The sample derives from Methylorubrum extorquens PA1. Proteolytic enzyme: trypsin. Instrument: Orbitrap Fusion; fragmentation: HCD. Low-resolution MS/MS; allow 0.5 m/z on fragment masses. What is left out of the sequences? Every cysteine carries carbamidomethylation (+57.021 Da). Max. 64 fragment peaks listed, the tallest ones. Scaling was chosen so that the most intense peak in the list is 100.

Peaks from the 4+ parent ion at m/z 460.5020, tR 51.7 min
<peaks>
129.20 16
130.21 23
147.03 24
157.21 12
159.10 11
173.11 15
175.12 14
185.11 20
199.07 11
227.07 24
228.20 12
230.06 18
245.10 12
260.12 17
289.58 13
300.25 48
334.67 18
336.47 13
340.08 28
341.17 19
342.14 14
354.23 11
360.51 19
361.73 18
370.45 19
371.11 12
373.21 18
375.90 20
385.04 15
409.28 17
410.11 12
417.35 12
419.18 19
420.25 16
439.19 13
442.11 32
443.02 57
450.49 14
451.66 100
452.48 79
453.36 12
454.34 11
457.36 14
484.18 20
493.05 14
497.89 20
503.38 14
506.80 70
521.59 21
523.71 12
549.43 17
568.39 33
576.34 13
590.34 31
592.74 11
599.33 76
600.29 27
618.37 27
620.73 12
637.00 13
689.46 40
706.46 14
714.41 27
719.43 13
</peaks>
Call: RKGPESLDEIDPEILK - firm, 99%
Mass error: +0.2 ppm
Explained intensity: 29%
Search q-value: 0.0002
Precursor neutral mass: 1837.979 Da
Stretches of unproven order: R1-P4, L7-D8, P12-E13
Assignments:
<peaks>
129.20 16 <a1 or y1-H2O>
130.21 23 <?>
147.03 24 <y1>
157.21 12 <?>
159.10 11 <?>
173.11 15 <?>
175.12 14 <?>
185.11 20 <?>
199.07 11 <?>
227.07 24 <?>
228.20 12 <?>
230.06 18 <?>
245.10 12 <?>
260.12 17 <y2>
289.58 13 <?>
300.25 48 <y5 2+>
334.67 18 <?>
336.47 13 <?>
340.08 28 <?>
341.17 19 <?>
342.14 14 <?>
354.23 11 <?>
360.51 19 <?>
361.73 18 <?>
370.45 19 <?>
371.11 12 <?>
373.21 18 <y3>
375.90 20 <?>
385.04 15 <?>
409.28 17 <?>
410.11 12 <?>
417.35 12 <?>
419.18 19 <?>
420.25 16 <?>
439.19 13 <b4>
442.11 32 <b8 2+>
443.02 57 <?>
450.49 14 <?>
451.66 100 <?>
452.48 79 <?>
453.36 12 <?>
454.34 11 <?>
457.36 14 <?>
484.18 20 <?>
493.05 14 <?>
497.89 20 <?>
503.38 14 <?>
506.80 70 <b9 2+>
521.59 21 <?>
523.71 12 <?>
549.43 17 <?>
568.39 33 <b5>
576.34 13 <?>
590.34 31 <?>
592.74 11 <y10 2+>
599.33 76 <y5>
600.29 27 <y5 iso1>
618.37 27 <?>
620.73 12 <b11 2+>
637.00 13 <?>
689.46 40 <?>
706.46 14 <?>
714.41 27 <y6>
719.43 13 <?>
</peaks>